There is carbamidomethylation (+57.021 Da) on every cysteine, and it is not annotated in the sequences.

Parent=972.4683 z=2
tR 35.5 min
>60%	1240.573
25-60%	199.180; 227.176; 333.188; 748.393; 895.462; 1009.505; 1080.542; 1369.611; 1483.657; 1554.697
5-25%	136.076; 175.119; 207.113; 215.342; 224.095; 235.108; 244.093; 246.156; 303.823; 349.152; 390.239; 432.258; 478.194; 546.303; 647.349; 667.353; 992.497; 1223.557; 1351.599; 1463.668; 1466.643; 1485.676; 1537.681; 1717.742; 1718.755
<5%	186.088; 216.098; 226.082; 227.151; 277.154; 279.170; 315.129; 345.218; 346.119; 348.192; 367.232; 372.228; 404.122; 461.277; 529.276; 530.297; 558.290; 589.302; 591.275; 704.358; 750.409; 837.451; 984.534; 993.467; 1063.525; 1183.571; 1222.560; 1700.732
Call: LIYANECANFTTNVSAR
Estimated confidence: 0.99
Modified residues: only the fixed ones | Cleavages seen: 15 of 16 | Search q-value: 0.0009 | Source protein: Ankyrin-1 (Ank1, Q02357) | Taxon: Mus musculus | Observed mass: 1942.922 Da | Order not fixed by the main ion series: none
Fragment annotation:
mz,ion
136.076,imm Y
175.119,y1+
186.088,int(AN)
199.180,a2+
207.113,int(YA-CO)
216.098,int(TN)
226.082,int(NE-H2O)
227.176,b2+
235.108,int(YA)
244.093,int(NE)
246.156,y2+
277.154,int(IY)
315.129,int(ANE)
333.188,y3+
346.119,int(CAN)
348.192,int(IYA)
349.152,int(YAN)
372.228,b3-H2O+
390.239,b3+
404.122,int(NEC)
432.258,y4+
461.277,b4+
478.194,int(YANE)
529.276,y5-NH3+
546.303,y5+
558.290,b5-NH3+
647.349,y6+
704.358,b6+
748.393,y7+
895.462,y8+
1009.505,y9+
1063.525,y10-NH3+
1080.542,y10+
1222.560,y11-H2O+
1223.557,y11-NH3+
1240.573,y11+
1351.599,y12-H2O+
1369.611,y12+
1466.643,y13-NH3+
1483.657,y13+
1537.681,y14-NH3+
1554.697,y14+
1700.732,y15-NH3+
1717.742,y15+
1718.755,y15+ iso1

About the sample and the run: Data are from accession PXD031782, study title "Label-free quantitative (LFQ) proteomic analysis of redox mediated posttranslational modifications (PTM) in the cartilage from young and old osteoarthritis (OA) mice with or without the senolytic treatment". The sample derives from Mus musculus. Sample conditions: strain: C57BL/6; material: knee joint cartilage; health: osteoarthritis (anterior cruciate ligament transection). The protease here was trypsin. Measured on Q Exactive HF.